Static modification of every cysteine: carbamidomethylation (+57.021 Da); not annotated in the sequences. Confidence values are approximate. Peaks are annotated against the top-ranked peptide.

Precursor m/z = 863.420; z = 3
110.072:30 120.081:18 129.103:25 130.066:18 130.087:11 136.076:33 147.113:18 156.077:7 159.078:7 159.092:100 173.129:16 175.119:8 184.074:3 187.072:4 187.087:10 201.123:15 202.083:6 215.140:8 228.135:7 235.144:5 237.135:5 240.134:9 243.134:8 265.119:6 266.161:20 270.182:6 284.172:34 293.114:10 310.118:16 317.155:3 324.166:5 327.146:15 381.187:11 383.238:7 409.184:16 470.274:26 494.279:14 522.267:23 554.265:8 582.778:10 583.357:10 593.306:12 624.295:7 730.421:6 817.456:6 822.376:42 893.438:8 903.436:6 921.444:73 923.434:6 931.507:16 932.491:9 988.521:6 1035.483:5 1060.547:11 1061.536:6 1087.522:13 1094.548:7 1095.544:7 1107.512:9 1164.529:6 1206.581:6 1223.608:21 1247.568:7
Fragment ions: 110.072 imm(H), 120.081 imm(F), 129.103 a2, 130.087 y1-NH3, 136.076 imm(Y), 147.113 y1, 159.078 internal GT, 159.092 imm(W), 173.129 internal TV-CO, 184.074 internal NS-H2O, 201.123 internal TV, 202.083 internal NS, 237.135 internal VH, 265.119 internal YE-CO, 266.161 y2-H2O, 284.172 y2, 293.114 internal YE, 324.166 internal SVH, 381.187 a4, 383.238 y3, 409.184 b4, 470.274 y4, 522.267 b5, 554.265 b11²⁺, 582.778 b12²⁺, 583.357 y5, 593.306 b6, 624.295 b13-H2O²⁺, 730.421 y6, 817.456 y7, 822.376 b9, 903.436 b10-H2O, 921.444 b10, 931.507 y8, 1060.547 y9, 1107.512 b11, 1206.581 y10-NH3, 1223.608 y10, 1247.568 b13-H2O
Assignment: VGDHIAGGDVWGTVYENSFISVHK isolated at M+1 (0.85)
PTMs: none
Explained intensity: 77%
Bonds covered: 17 of 23
Protein: V-type proton ATPase catalytic subunit A (vma-1, P11592)
Residues: 138-161
Organism: Neurospora crassa
Precursor neutral mass: 2587.238 Da (M+1 peak)
Order not shown by the fragments: V1-H4, G7-D9, T13-V14

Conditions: Species: Neurospora crassa. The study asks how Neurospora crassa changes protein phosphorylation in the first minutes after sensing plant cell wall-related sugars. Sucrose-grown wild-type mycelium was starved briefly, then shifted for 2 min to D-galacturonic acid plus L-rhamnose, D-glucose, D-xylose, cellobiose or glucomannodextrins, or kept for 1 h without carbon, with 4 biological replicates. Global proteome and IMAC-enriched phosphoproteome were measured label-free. The sample: strain: FGSC 2489; genotype: wild type; medium: Vogel's salts, pre-grown on 2% sucrose; treatment: D-galacturonic acid + L-rhamnose; dose: 1 mM each; time: 2 minute. The peptides result from digestion with trypsin. Instrument of acquisition: Q Exactive.